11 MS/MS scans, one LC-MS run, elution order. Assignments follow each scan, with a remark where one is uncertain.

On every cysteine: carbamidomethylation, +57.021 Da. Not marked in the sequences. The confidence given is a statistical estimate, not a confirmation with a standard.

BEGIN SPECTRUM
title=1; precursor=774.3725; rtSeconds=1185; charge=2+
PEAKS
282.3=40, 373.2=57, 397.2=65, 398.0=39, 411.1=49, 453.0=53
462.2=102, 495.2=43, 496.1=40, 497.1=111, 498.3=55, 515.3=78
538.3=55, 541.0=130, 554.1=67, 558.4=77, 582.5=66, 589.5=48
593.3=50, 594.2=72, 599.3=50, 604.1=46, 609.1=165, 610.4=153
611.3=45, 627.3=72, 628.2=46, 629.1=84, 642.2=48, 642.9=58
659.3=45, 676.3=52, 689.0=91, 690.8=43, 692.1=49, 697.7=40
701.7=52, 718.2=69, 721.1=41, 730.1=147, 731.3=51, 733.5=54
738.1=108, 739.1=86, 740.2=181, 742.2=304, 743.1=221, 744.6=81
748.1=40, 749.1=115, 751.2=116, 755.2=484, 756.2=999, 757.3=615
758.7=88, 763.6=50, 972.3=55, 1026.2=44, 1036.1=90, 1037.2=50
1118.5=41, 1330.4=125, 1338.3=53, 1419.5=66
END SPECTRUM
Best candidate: KVLGNPSNEEM[Oxidation]N[Deamidated]AK
Estimated probability: 0.50
Peak labels:
738.1	y6
1036.1	y9
604.1	y11^2+
1419.5	y13
1330.4	b12
721.1	y6-NH3
495.2	b5-NH3
609.1	y5 or b6
1037.2	y9 M+1

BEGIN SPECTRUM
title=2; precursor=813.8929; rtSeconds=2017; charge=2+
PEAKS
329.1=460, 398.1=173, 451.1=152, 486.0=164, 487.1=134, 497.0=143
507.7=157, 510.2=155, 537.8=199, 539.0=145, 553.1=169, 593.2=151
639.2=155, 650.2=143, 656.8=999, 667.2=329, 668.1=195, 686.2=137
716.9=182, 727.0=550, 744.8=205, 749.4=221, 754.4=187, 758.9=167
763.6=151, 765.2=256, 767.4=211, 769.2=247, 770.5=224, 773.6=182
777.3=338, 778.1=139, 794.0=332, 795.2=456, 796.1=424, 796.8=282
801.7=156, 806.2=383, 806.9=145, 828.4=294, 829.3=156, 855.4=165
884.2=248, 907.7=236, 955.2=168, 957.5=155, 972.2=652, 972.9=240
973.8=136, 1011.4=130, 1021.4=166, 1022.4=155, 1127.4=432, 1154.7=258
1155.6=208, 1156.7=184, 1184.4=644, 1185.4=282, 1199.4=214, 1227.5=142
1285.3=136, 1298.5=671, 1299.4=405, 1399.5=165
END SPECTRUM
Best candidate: VQAEDEAN[Deamidated]GLQAAPGR
Estimated probability: 0.85
Could also be: VQAEDEANGLQ[Deamidated]AAPGR, 0.10
These differ only in where the modification sits.
Precursor mass error: +4.1 ppm; Share of listed intensity explained: 18%; Bonds covered: 7 of 15; Order not shown by the fragments: V1-Q2, A3-E4, D5-E6, G9-A12, P14-R16
Peak labels under the best match:
329.1	y3
769.2	y8
884.2	y9
955.2	y10
1199.4	y12
1399.5	y14
1227.5	b12
1298.5	b13
1011.4	b10-NH3
1299.4	b13 M+1

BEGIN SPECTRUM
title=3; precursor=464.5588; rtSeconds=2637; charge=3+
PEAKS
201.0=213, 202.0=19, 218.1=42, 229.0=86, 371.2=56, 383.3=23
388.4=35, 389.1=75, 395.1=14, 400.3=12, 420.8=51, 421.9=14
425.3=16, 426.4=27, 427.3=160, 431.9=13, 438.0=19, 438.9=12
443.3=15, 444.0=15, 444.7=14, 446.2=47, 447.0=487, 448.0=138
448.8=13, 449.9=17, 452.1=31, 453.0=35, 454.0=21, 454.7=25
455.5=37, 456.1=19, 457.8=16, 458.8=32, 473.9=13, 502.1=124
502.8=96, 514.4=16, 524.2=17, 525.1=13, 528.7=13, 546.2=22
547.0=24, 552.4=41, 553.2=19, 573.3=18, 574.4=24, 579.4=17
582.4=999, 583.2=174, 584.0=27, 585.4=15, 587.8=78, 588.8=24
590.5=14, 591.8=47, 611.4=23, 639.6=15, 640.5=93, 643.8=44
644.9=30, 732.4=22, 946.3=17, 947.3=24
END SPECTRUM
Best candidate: N[Deamidated]ICYVITHGDAK
Estimated probability: 0.95
Precursor mass error: -0.4 ppm; Share of listed intensity explained: 42%; Bonds covered: 4 of 11; Order not shown by the fragments: N1-I2, V5-D10, A11-K12
Peak labels:
218.1	y2
420.8	y8^2+
582.4	y10^2+
229.0	b2
389.1	b3
587.8	b10^2+
201.0	a2 or y2-NH3
502.1	y9^2+ or b8^2+

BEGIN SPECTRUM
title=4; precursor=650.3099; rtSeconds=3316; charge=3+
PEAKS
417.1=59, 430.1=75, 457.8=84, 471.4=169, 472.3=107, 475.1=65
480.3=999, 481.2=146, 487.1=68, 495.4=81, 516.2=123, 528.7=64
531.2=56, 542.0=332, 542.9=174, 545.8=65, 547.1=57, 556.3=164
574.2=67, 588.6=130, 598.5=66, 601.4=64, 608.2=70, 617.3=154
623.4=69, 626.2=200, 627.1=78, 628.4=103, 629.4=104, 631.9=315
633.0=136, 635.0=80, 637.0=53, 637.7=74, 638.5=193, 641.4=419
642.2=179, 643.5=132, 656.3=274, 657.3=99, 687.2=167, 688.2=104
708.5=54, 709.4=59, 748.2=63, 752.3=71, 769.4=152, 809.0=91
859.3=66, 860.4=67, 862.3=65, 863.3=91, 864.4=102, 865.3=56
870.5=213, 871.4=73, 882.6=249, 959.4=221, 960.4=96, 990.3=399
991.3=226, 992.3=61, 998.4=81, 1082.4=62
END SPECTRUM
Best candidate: KDENSIN[Deamidated]GMPNMTVELR
Estimated probability: 0.95
Precursor mass error: +2.5 ppm; Share of listed intensity explained: 36%; Bonds covered: 8 of 16; Order not shown by the fragments: K1-I6, N7-G8, E15-R17
Peak labels:
417.1	y3
516.2	y4
617.3	y5
748.2	y6
862.3	y7
959.4	y8
480.3	y8^2+
545.8	y9^2+
631.9	y11^2+
687.2	b6
859.3	b8
430.1	b8^2+
990.3	b9
601.4	b11^2+
960.4	y8 M+1
991.3	b9 M+1

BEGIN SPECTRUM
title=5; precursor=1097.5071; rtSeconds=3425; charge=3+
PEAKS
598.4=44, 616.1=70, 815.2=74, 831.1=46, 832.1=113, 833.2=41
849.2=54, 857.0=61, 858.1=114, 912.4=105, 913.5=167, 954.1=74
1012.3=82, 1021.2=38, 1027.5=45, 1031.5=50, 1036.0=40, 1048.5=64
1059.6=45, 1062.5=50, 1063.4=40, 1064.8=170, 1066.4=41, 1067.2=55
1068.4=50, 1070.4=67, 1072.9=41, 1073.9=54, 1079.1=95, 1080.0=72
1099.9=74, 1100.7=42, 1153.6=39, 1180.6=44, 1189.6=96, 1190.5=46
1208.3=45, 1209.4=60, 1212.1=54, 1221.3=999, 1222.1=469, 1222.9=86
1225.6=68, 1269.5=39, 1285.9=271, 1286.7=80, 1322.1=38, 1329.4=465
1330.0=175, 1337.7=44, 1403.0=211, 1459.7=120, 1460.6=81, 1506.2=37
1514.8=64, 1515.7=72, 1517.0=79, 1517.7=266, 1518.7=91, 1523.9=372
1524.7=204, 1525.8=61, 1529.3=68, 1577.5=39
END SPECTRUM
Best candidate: NAADNFSEPSESSGAITARDEIDAPNASLDPK selected as M+1
Estimated probability: 0.75
Could also be: N[Deamidated]AADNFSEPSESSGAITARDEIDAPNASLDPK, 0.05; NAADN[Deamidated]FSEPSESSGAITARDEIDAPNASLDPK, 0.05
Peak labels under the best match:
912.4	y9
1027.5	y10
1269.5	y12
857.0	y16^2+
913.5	y17^2+
1021.2	y20^2+
1064.8	y21^2+
1221.3	y24^2+
1285.9	y25^2+
1329.4	y26^2+
1403.0	y27^2+
1459.7	y28^2+
1189.6	b23^2+
1523.9	b30^2+

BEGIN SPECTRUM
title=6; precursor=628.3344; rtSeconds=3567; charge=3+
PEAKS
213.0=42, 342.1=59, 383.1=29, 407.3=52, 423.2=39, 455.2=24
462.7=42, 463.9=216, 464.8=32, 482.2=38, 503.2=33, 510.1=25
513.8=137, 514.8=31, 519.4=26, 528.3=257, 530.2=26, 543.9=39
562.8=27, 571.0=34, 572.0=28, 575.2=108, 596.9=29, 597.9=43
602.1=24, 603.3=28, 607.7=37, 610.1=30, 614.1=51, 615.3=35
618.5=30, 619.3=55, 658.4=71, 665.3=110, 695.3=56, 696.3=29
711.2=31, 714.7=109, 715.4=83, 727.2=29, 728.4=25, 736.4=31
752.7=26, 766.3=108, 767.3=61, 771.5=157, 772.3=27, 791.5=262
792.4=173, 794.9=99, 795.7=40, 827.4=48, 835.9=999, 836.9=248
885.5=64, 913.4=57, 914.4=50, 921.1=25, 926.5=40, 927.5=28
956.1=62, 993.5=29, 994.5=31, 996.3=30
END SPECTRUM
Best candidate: IVEIVDAITTTAQSHQ[Deamidated]R
Estimated probability: 0.75
Could also be: IVEIVDAITTTAQ[Deamidated]SHQR, 0.15
These differ only in where the modification sits.
Peak labels under the best match:
528.3	y4
727.2	y6
665.3	y12^2+
714.7	y13^2+
771.5	y14^2+
835.9	y15^2+
885.5	y16^2+
213.0	b2
342.1	b3
455.2	b4

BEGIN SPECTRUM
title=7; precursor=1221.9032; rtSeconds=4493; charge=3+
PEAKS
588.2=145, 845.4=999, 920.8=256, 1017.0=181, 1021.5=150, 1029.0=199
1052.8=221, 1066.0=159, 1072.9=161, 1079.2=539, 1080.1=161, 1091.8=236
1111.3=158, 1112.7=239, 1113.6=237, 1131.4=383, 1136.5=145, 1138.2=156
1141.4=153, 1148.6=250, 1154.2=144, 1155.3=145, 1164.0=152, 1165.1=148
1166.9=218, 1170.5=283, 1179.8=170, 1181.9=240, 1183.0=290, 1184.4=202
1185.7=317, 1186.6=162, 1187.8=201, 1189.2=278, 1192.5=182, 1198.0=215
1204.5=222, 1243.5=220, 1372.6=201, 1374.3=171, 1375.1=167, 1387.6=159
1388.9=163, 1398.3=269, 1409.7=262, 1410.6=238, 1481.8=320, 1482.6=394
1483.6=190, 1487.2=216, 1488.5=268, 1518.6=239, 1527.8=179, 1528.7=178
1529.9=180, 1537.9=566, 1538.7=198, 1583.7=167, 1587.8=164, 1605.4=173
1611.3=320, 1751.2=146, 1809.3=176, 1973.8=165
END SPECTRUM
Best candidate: SISLEAVGSAGCEMLPCPIPQVGKEDNSFPDNSR selected as M+2
Estimated probability: 0.60
Peak labels:
588.2	y5
845.4	y15^2+
1079.2	y19^2+
1374.3	y24^2+
1409.7	y25^2+
1481.8	y27^2+
1537.9	b29^2+
1243.5	b13-H2O
1021.5	y28^3+ or y18-H2O^2+

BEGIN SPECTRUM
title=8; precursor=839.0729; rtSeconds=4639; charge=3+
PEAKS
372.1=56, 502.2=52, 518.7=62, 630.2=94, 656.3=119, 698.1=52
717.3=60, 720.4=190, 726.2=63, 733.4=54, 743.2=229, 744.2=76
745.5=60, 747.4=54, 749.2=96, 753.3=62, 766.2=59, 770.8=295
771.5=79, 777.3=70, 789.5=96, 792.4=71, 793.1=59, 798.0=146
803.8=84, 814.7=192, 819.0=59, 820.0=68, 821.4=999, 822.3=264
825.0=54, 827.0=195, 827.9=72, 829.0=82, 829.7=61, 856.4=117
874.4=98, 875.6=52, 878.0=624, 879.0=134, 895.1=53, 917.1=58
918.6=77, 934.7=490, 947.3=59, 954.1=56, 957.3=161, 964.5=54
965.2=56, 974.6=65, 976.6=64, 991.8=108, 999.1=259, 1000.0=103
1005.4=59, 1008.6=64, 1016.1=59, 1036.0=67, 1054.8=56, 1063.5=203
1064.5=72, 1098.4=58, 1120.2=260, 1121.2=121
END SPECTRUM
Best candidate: Q[Deamidated]FLEELLTTQCDRFSQEEIK
Estimated probability: 0.95
Precursor mass error: +0.8 ppm; Share of listed intensity explained: 48%; Bonds covered: 9 of 19; Order not shown by the fragments: Q1-L3, C11-F14, S15-K20
Peak labels:
733.4	y6
656.3	y10^2+
720.4	y11^2+
770.8	y12^2+
821.4	y13^2+
878.0	y14^2+
934.7	y15^2+
999.1	y16^2+
1063.5	y17^2+
874.4	b7
630.2	b5-H2O
743.2	b6-H2O
856.4	b7-H2O
744.2	b6-H2O M+1

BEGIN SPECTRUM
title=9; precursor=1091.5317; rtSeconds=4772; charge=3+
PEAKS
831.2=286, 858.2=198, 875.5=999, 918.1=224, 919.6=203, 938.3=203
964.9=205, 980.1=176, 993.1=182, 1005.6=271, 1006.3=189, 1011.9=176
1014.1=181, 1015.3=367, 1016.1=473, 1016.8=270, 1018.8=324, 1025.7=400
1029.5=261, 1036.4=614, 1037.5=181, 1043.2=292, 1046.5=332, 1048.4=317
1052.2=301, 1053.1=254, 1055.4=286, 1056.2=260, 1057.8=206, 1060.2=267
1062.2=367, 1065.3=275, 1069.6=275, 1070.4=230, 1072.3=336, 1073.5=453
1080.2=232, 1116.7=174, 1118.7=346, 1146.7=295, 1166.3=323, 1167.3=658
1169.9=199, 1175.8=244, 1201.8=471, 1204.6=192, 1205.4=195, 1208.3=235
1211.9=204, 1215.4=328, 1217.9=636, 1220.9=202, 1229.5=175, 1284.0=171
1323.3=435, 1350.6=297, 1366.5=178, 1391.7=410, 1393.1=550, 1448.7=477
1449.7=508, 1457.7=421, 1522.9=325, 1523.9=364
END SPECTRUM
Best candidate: LNDHFPLVVWQTGSGTQTN[Deamidated]MNVNEVISNR selected as M+1
Estimated probability: 0.25
Could also be: LN[Deamidated]DHFPLVVWQTGSGTQTNMNVNEVISNR selected as M+1, 0.20
Peak labels under the best match:
1175.8	y10
1391.7	y12
1217.9	y22^2+
1323.3	y24^2+
1522.9	y27^2+
1448.7	b26^2+
1204.6	b10-NH3

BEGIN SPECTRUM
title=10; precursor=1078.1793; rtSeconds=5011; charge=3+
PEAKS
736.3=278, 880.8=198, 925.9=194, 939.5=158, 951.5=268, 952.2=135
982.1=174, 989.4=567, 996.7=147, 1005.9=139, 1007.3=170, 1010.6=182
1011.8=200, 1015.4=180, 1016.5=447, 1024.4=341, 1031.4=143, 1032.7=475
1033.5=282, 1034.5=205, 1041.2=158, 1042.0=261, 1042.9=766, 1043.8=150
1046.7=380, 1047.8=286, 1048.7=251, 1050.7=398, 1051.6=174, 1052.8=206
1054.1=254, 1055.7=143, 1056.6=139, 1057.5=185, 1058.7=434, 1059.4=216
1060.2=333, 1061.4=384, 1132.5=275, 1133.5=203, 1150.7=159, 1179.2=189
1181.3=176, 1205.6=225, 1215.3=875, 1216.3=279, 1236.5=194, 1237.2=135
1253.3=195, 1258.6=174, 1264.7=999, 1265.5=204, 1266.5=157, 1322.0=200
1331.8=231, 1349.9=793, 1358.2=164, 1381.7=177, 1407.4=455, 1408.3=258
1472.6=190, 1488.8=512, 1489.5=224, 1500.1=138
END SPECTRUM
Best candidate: QGSTTDNACHLFAELDPNQPASAIVN[Deamidated]FVSK
Estimated probability: 0.15
Could also be: QGSTTDN[Deamidated]ACHLFAELDPNQPASAIVNFVSK, 0.10; QGSTTDNACHLFAELDPNQPASAIVNFVSK selected as M+1, 0.05; QGSTTDNACHLFAELDPN[Deamidated]QPASAIVNFVSK, 0.05
Peak labels under the best match:
1472.6	y14
1024.4	y19^2+
1322.0	y24^2+
1016.5	y28^3+
880.8	b16^2+
1050.7	b19^2+

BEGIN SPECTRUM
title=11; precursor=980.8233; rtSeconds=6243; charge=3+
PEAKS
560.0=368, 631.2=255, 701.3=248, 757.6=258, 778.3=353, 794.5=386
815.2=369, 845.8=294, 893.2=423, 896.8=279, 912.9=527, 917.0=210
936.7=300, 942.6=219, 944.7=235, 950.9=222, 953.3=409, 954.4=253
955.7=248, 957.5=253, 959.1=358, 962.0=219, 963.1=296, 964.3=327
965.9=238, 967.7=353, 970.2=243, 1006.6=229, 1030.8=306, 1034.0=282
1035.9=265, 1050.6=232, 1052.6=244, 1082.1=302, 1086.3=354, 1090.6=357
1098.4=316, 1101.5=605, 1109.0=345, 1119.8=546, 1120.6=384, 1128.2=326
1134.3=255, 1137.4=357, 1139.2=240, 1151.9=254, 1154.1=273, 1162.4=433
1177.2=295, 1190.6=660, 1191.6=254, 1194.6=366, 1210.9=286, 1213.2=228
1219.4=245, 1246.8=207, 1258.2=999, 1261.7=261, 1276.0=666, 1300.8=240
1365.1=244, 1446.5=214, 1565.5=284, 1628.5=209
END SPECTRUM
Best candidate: LLTMEINPDYAAITQQMLDFAGLQDK selected as M+1
Estimated probability: 0.70
Could also be: LLTMEINPDYAAITQ[Deamidated]QMLDFAGLQDK, 0.10; LLTMEINPDYAAITQQ[Deamidated]MLDFAGLQDK, 0.05
Peak labels under the best match:
560.0	y5
631.2	y6
778.3	y7
893.2	y8
1006.6	y9
1137.4	y10
957.5	y17^2+
1119.8	y20^2+
701.3	b6
815.2	b7
967.7	b17^2+
1219.4	b22^2+
1276.0	b23^2+
1190.6	b21^2+ or b10

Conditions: Protein digestion was performed with trypsin. For these spectra the fragmentation method was CID. Fragments were measured at unit resolution, so match them within 0.5 m/z.